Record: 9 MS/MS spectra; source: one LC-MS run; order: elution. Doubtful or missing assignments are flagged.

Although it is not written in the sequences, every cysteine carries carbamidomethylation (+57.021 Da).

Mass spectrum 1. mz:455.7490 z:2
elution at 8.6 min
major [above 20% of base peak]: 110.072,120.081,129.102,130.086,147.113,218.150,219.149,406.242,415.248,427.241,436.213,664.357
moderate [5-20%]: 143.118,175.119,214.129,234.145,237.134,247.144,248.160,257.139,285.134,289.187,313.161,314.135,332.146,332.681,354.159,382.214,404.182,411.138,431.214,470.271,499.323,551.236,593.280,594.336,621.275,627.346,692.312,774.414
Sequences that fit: unidentified

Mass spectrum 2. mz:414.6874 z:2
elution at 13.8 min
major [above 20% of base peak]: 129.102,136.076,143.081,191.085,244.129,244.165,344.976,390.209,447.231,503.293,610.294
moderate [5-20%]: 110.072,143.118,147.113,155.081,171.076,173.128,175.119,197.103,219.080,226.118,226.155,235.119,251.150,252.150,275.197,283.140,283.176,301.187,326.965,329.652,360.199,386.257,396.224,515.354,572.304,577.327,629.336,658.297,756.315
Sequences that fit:
1. SMYSANR, probability 0.65
2. another sequence or form, probability 0.35
Matched peaks: 136.076 = imm Y; 175.119 = y1; 191.085 = a2; 219.080 = b2; 360.199 = y3; 447.231 = y4; 610.294 = y5

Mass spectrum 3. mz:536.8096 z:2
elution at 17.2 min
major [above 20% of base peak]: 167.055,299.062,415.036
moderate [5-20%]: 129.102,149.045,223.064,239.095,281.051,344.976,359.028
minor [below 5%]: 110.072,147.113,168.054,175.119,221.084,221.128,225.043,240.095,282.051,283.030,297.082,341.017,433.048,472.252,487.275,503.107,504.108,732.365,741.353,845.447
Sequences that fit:
1. VKLEQNVSR, probability 0.90
Matched intensity: 4% | Protein: Eukaryotic translation initiation factor 3 subunit C (NIP1, A0A0F7SM04) | Position in protein: 463-471 | Species: Phaffia rhodozyma
Matched peaks: 175.119 = y1; 487.275 = y8^2+; 732.365 = y6; 845.447 = y7

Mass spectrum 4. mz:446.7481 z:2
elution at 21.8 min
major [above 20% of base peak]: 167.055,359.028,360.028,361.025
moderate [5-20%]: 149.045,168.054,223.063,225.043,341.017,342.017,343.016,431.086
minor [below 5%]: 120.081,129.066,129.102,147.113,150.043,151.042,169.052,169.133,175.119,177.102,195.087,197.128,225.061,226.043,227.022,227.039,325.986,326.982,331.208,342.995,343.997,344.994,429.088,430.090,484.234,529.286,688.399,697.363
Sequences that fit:
1. GFGEK(gg)LK, probability 0.30
2. another sequence or form, probability 0.70
Matched peaks: 120.081 = imm F; 129.102 = y1-H2O; 147.113 = y1; 177.102 = a2; 688.399 = y5

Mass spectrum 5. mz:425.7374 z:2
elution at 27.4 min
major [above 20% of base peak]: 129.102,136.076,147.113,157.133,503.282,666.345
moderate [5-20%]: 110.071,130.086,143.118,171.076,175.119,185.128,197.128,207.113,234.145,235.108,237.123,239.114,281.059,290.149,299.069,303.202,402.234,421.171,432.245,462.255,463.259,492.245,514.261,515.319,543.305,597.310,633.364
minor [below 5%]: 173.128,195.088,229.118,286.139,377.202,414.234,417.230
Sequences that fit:
1. AIYAEGVK, probability 0.95
Matched intensity: 64% | Protein: 60 kDa chaperonin (A0A0F7SNM6) | Position in protein: 121-128 | Species: Phaffia rhodozyma
Matched peaks: 129.102 = y1-H2O; 130.086 = y1-NH3; 136.076 = imm Y; 147.113 = y1; 157.133 = a2; 185.128 = b2; 207.113 = int(YA-CO); 235.108 = int(YA); 286.139 = int(EGV); 303.202 = y3; 414.234 = y4-H2O; 421.171 = int(YAEG); 432.245 = y4; 503.282 = y5; 666.345 = y6

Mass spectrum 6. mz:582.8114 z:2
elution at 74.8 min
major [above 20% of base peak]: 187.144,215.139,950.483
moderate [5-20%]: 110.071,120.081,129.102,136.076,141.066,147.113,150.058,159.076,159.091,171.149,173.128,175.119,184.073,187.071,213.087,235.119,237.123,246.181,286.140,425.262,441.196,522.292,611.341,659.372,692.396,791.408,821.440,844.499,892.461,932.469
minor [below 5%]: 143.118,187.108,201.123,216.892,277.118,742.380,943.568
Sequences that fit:
1. TIEK(gg)AFWR, probability 0.40
2. another sequence or form, probability 0.60
Matched peaks: 120.081 = imm F; 159.091 = imm W; 175.119 = y1; 187.144 = a2; 215.139 = b2; 821.440 = y5; 932.469 = y6-H2O; 950.483 = y6

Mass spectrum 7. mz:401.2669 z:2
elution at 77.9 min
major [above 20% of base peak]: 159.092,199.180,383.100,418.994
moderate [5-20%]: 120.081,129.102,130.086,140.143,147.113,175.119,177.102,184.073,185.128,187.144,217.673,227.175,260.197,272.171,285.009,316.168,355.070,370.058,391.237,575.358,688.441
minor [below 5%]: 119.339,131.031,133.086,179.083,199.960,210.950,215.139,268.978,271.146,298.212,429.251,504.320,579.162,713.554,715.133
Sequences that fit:
1. ILALMLK, probability 0.98
Matched intensity: 28% | Protein: Aaa-domain-containing protein (A0A0F7SQ08) | Position in protein: 270-276 | Species: Phaffia rhodozyma
Matched peaks: 129.102 = y1-H2O; 130.086 = y1-NH3; 147.113 = y1; 199.180 = a2; 227.175 = b2; 260.197 = y2; 298.212 = b3; 316.168 = int(ALM); 391.237 = y3; 429.251 = int(LALM); 504.320 = y4; 575.358 = y5; 688.441 = y6

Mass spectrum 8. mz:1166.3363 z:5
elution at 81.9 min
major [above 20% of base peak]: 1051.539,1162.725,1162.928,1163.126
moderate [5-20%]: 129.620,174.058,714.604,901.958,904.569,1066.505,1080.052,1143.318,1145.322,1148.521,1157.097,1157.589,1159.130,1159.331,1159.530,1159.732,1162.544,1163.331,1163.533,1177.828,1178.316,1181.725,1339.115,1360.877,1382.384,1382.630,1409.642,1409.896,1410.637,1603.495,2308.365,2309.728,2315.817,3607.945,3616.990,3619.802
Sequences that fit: unidentified

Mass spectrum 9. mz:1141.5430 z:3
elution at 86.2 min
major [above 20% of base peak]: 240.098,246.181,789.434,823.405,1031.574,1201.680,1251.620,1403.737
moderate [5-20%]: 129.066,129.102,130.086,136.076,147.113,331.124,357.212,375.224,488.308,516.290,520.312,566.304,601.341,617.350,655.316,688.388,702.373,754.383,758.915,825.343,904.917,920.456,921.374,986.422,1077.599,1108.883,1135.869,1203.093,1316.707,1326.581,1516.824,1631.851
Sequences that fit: no confident match

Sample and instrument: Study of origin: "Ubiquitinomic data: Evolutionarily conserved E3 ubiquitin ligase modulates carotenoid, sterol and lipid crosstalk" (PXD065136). Taxon: Phaffia rhodozyma. Sample details: strain: CBS 6938; material: cells; time: 12 h culture; extract: K-ε-GG ubiquitin remnant peptide enrichment. Proteins were cut into peptides with trypsin. The instrument was Q Exactive HF-X, and the fragmentation method was HCD.